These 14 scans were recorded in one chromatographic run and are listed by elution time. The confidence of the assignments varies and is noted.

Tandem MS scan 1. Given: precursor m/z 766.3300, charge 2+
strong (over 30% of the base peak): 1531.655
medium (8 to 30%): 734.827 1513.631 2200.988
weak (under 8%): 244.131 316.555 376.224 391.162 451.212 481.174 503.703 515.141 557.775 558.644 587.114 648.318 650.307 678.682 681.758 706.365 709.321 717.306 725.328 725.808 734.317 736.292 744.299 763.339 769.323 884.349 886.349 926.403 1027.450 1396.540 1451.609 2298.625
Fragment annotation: 648.318: y6, 763.339: y7 +D, 926.403: y8 +Y, 1027.450: y9 +T, 244.131: b2 +DK, 391.162: b3 +M[Oxidation], 769.323: b6 +NTY, 884.349: b7 +D, 1531.655: prec
Rank 1: DKM[Oxidation]NTYDTGDEVK - probable, 90%
Modifications: oxidation on M3
Theoretical neutral mass: 1530.6508 Da
Matched intensity: 64%
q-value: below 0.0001

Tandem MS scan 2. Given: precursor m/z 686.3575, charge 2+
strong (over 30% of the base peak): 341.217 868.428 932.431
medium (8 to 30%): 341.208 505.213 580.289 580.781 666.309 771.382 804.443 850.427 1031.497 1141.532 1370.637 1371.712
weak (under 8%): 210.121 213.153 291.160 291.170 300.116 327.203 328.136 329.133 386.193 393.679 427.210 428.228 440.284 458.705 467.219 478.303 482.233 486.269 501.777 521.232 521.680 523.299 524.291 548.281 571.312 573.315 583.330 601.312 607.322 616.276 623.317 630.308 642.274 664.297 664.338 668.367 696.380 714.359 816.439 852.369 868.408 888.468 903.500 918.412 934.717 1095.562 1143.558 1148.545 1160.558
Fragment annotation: 291.170: y3 +SGK, 428.228: y4 +H, 932.431: y8, 1031.497: y9 +V, 580.289: y10++ +Q, 341.217: b3 +IVQ, 440.284: b4 +V, 523.299: y5-H2O, 524.291: y5-NH3, 771.382: y7-CH4SO, 868.428: y8-CH4SO, 1095.562: y10-CH4SO, 1141.532: y10-H2O, 548.281: y10-CH4SO++, 1371.712: prec, 327.203: internal VQV, 505.213: internal PM[Oxidation]M[Oxidation]L, 642.274: internal PM[Oxidation]M[Oxidation]LH
Rank 1: IVQVPM[Oxidation]M[Oxidation]LHSGK - probable, 90%
Modifications: oxidation on M6 and oxidation on M7
Theoretical neutral mass: 1370.7050 Da
Matched intensity: 53%
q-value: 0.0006

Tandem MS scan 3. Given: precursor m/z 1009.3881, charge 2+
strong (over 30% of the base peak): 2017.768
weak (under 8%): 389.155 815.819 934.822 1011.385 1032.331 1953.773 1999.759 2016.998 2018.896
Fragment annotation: 389.155: b3 +EC[Carbamidomethyl]V, 2017.768: prec
Rank 1: EC[Carbamidomethyl]VLYSHVC[Carbamidomethyl]DGEM[Oxidation]DC[Carbamidomethyl]K - uncertain, 60%

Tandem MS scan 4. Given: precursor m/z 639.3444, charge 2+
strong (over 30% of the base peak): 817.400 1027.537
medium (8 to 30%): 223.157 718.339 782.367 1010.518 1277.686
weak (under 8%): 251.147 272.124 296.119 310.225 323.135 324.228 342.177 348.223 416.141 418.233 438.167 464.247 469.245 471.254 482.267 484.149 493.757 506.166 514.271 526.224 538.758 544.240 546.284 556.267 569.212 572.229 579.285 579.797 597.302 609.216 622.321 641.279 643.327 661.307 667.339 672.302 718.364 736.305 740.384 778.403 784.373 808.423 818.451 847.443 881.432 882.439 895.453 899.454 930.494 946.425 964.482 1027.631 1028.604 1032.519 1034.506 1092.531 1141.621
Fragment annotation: 546.284: y5, 661.307: y6 +D, 718.339: y7 +G, 817.400: y8 +V, 930.494: y9 +L, 1027.537: y10 +P, 514.271: y10++, 251.147: b2 +HL, 1032.519: b10, 1010.518: y10-NH3, 899.454: b9-H2O, 223.157: a2, 272.124: internal VGD, 324.228: internal LPL, 416.141: internal DNAD
Rank 1: HLPLVGDNADVK - secure, 99%
Modifications: none
Theoretical neutral mass: 1276.6776 Da
Matched intensity: 53%
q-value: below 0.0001

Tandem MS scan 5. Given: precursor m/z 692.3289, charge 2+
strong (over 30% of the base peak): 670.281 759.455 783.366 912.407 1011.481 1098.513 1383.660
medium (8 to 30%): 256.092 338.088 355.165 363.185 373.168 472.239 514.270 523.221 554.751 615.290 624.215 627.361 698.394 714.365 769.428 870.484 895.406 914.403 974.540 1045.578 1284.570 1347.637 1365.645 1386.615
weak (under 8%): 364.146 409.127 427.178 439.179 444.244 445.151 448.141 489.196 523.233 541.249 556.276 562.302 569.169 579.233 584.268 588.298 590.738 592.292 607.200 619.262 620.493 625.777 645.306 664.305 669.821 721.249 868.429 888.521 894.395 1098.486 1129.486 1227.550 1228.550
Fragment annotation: 363.185: y3 +SEK, 523.221: y4 +C[Carbamidomethyl], 670.281: y5 +F, 783.366: y6 +I, 912.407: y7 +E, 1011.481: y8 +V, 1098.513: y9 +S, 1227.550: y10 +E, 1284.570: y11 +G, 373.168: b4, 472.239: b5 +V, 714.365: b7 +EI, 894.395: y7-H2O, 541.249: y9-NH3++, 355.165: b4-H2O, 444.244: a5, 1228.550: y10 iso1
Rank 1: VGESVEIFC[Carbamidomethyl]SEK - secure, 99%
Modifications: carbamidomethylation on C9
Theoretical neutral mass: 1382.6388 Da
Matched intensity: 42%
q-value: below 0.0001
From protein: Complement factor H-like isoform X1 (LOC109046645, A0A9Q9VNF0)

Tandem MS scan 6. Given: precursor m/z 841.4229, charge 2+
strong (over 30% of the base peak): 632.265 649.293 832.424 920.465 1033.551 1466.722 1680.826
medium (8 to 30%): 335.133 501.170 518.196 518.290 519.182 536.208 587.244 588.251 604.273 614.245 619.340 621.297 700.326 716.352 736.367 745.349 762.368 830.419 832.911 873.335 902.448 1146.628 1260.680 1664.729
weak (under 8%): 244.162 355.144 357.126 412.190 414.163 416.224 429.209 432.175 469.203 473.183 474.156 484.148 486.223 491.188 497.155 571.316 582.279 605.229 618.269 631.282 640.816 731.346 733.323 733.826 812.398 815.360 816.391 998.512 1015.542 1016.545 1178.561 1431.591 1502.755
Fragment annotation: 518.290: y5, 619.340: y6 +T, 920.465: y9 +SVD, 1033.551: y10 +I, 1146.628: y11 +I, 1260.680: y12 +N, 335.133: b3 +YGN, 536.208: b5 +SN, 649.293: b6 +I, 762.368: b7 +I, 716.352: y7-H2O, 902.448: y9-H2O, 1015.542: y10-H2O, 518.196: b5-H2O, 519.182: b5-NH3, 631.282: b6-H2O, 632.265: b6-NH3, 745.349: b7-NH3, 621.297: a6, 832.424: prec-H2O++, 832.911: prec-NH3++, 429.209: internal NSNI, 1016.545: y10-H2O iso1
Rank 1: YGNSNIISVDTTNVGK - probable, 90%
Modifications: none
Theoretical neutral mass: 1680.8319 Da
Matched intensity: 63%
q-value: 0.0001

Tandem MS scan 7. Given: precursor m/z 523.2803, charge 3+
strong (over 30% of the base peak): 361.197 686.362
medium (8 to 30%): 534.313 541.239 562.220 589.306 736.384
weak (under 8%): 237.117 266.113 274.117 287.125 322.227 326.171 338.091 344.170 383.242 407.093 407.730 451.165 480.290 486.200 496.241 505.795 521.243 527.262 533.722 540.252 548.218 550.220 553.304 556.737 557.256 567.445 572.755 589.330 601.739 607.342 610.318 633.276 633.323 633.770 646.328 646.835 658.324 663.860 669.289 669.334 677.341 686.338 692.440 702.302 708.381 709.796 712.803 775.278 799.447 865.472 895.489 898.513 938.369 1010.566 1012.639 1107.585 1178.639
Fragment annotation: 361.197: y2 +WR, 589.306: y4 +LD, 686.362: y5 +P, 407.730: y6++ +K, 1010.566: y8 +PV, 505.795: y8++, 534.313: y9++ +G, 663.860: y11++ +MQ, 344.170: y2-NH3, 669.334: y5-NH3, 1178.639: y10-NH3, 589.330: y10-H2O++, 540.252: b5-H2O, 541.239: b5-NH3, 736.384: b7-H2O, 865.472: b8-NH3, 326.171: internal PLD
Rank 1: QLMQGPVKPLDWR - probable, 90%
Modifications: none
Theoretical neutral mass: 1566.8341 Da
Matched intensity: 51%
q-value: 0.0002

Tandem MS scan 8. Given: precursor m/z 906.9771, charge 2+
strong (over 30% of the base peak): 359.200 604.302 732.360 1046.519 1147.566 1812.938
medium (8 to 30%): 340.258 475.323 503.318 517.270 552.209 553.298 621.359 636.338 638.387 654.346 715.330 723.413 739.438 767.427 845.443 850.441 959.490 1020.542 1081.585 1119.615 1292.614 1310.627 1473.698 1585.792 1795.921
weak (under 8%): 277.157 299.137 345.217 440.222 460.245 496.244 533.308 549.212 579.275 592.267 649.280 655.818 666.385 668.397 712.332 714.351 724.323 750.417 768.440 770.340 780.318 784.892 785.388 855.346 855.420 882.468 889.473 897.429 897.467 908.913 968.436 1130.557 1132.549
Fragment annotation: 359.200: y3 +PSR, 460.245: y4 +T, 517.270: y5 +G, 732.360: y7 +NT, 1147.566: y11, 1310.627: y12 +Y, 655.818: y12++, 1473.698: y13 +Y, 850.441: y15++ +LI, 340.258: b3 +LLI, 503.318: b4 +Y, 666.385: b5 +Y, 1081.585: b9, 714.351: y7-H2O, 715.330: y7-NH3, 1130.557: y11-NH3, 1292.614: y12-H2O, 784.892: y14-H2O++, 785.388: y14-NH3++, 475.323: a4, 638.387: a5, 1812.938: prec, 553.298: internal LIYY
Rank 1: LLIYYATSRNTGTPSR - secure, 98%
Modifications: none
Theoretical neutral mass: 1811.9530 Da
Matched intensity: 53%
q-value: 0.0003
From protein: Ig-like domain-containing protein (A0A8C1UT27)

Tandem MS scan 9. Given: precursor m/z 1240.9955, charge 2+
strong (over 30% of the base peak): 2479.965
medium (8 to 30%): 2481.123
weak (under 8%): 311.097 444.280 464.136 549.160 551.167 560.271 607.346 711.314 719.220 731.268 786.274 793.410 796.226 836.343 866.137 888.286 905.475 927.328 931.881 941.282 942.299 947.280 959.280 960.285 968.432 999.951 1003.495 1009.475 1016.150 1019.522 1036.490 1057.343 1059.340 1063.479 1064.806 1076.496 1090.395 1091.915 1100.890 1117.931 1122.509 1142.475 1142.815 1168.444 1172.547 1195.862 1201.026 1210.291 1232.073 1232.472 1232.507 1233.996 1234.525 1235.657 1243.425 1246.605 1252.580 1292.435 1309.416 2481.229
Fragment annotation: 444.280: y4, 607.346: y5 +Y, 793.410: y7 +AD, 1009.475: y9 +SE, 1172.547: y10 +Y, 549.160: b5, 1059.340: b9, 1309.416: b11 +SY, 1232.472: prec-NH3++
Rank 1: GC[Carbamidomethyl]SDEDMYTSYYSEADYPVTK - probable, 90%
Modifications: carbamidomethylation on C2
Theoretical neutral mass: 2479.9672 Da
Matched intensity: 8%
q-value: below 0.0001

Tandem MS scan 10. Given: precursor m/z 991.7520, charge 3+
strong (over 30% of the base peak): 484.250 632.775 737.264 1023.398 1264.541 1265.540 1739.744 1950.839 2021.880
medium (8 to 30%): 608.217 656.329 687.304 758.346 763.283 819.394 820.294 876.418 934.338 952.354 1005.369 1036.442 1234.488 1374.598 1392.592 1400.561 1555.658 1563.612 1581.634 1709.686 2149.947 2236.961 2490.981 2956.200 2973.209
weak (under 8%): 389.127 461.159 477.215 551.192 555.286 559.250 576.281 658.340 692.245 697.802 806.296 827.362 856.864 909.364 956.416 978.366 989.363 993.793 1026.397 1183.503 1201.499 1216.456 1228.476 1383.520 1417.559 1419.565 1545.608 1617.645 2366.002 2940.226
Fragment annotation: 484.250: y4, 555.286: y5 +A, 656.329: y6 +T, 819.394: y7 +Y, 876.418: y8 +G, 1036.442: y9 +C[Carbamidomethyl], 1264.541: y11 +PM, 632.775: y11++, 1392.592: y12 +Q, 1555.658: y13 +Y, 1739.744: y15 +PS, 1950.839: y17 +PN, 2021.880: y18 +A, 2149.947: y19 +Q, 2236.961: y20 +S, 2366.002: y21 +E, 1183.503: y21++, 461.159: b3 +WNC[Carbamidomethyl], 608.217: b4 +F, 737.264: b5 +E, 952.354: b7 +SQ, 1023.398: b8 +A, 1234.488: b10 +PN, 1581.634: b13 +PSY, 1709.686: b14 +Q, 1374.598: y12-H2O, 806.296: b6-H2O, 934.338: b7-H2O, 1005.369: b8-H2O, 1400.561: b12-H2O, 1563.612: b13-H2O, 2973.209: prec, 389.127: internal PMC[Carbamidomethyl], 551.192: internal NC[Carbamidomethyl]FE, 559.250: internal PNPSY, 687.304: internal PNPSYQ, 1265.540: y11 iso1
Rank 1: WNC[Carbamidomethyl]FESQAPNPSYQPMC[Carbamidomethyl]GYTAPPDR - secure, 99%
Modifications: carbamidomethylation on C3 and carbamidomethylation on C17
Theoretical neutral mass: 2972.2316 Da
Matched intensity: 83%
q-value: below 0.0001
From protein: Extracellular matrix protein 1 (ecm1a, A0A9Q9V867)

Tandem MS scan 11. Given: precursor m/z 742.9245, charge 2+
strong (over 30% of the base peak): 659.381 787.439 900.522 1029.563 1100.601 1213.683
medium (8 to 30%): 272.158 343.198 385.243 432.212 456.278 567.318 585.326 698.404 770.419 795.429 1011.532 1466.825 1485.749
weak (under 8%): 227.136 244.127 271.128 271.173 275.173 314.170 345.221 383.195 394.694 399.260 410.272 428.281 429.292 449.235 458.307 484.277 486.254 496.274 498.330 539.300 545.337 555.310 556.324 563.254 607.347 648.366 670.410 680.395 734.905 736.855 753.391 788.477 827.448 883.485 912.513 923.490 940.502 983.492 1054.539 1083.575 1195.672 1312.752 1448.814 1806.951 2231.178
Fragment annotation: 345.221: y3 +GLR, 458.307: y4 +L, 545.337: y5 +S, 659.381: y6 +N, 787.439: y7 +Q, 900.522: y8 +L, 1029.563: y9 +E, 1100.601: y10 +A, 1213.683: y11 +L, 607.347: y11++, 1312.752: y12 +V, 272.158: b3 +TAV, 385.243: b4 +L, 456.278: b5 +A, 585.326: b6 +E, 698.404: b7 +L, 940.502: b9 +QN, 271.173: y2-NH3, 770.419: y7-NH3, 1083.575: y10-NH3, 1195.672: y11-H2O, 648.366: y12-NH3++, 680.395: b7-H2O, 428.281: a5, 670.410: a7, 912.513: a9, 314.170: internal LAE
Rank 1: TAVLAELQNSLGLR - secure, 99%
Modifications: none
Theoretical neutral mass: 1483.8358 Da
Matched intensity: 74%
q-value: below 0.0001

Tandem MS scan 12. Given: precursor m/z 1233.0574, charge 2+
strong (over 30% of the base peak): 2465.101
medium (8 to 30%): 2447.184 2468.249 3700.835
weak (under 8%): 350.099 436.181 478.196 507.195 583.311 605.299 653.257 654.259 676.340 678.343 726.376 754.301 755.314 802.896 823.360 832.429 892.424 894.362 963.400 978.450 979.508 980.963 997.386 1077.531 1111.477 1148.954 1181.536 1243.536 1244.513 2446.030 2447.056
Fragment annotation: 605.299: y6, 676.340: y7 +A, 978.450: y10 +SNT, 1077.531: y11 +V, 350.099: b3 +DSM[Oxidation], 653.257: b6 +GVF, 754.301: b7 +T, 997.386: b10 +DAG, 2465.101: prec
Rank 1: DSM[Oxidation]GVFTDAGLMFVSNTAGGTNTR - probable, 90%
Modifications: oxidation on M3
Theoretical neutral mass: 2464.0999 Da
Matched intensity: 62%
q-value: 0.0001
From protein: Complement C3-H2 (Q9YIA8)

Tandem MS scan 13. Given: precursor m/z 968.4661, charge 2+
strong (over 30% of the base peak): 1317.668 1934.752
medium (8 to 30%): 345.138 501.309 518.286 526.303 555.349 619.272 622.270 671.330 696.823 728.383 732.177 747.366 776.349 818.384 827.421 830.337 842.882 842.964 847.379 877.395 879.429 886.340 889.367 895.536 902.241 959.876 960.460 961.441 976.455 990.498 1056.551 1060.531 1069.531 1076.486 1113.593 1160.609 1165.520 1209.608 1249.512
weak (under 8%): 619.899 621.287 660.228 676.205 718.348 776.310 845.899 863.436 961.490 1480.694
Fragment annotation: 776.349: y8, 877.395: y9 +T, 976.455: y10 +V, 1317.668: y13 +VEL, 619.272: b5, 718.348: b6 +V, 847.379: b7 +E, 960.460: b8 +L, 830.337: b7-NH3, 345.138: internal TGEG
Rank 1: DEFNIVELVTGEGNNSAK - probable, 90%
Modifications: none
Theoretical neutral mass: 1934.9222 Da
Matched intensity: 32%
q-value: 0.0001

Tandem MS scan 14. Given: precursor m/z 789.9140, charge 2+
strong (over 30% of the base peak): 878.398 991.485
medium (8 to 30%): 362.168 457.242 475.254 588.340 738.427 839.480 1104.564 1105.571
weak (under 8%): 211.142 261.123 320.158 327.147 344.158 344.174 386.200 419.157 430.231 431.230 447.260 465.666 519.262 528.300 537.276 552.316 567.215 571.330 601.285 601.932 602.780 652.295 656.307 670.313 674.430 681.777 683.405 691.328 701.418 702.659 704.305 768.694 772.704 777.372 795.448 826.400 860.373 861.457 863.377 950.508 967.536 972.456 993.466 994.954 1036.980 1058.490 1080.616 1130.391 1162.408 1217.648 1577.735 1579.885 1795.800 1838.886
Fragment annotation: 878.398: y7, 991.485: y8 +I, 1104.564: y9 +L, 1217.648: y10 +I, 362.168: b3 +VDF, 475.254: b4 +I, 588.340: b5 +L, 701.418: b6 +I, 704.305: y6-H2O, 344.158: b3-H2O, 457.242: b4-H2O, 683.405: b6-H2O, 1105.571: y9 iso1
Rank 1: VDFILIRDDM[Oxidation]VAR - uncertain, 40%

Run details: The sample was digested using trypsin. Spectrometer: timsTOF Pro.